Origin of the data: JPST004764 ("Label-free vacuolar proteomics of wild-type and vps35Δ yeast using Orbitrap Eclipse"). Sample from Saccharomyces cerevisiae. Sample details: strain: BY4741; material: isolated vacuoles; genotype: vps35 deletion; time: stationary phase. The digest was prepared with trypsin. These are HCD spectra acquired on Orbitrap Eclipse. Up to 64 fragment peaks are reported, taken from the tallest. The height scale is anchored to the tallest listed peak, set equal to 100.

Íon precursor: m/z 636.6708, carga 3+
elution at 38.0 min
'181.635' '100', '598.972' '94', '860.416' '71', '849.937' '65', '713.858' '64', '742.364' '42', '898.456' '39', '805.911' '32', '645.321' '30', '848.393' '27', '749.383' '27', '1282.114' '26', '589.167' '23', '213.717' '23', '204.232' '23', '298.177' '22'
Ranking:
1) IPSLAPHFGKPAEGPFDK, tentative, 60%
Peak identities:
b_3	298.177
y_13²⁺	713.858
y_14²⁺	749.383
y_15²⁺	805.911
y_8	860.416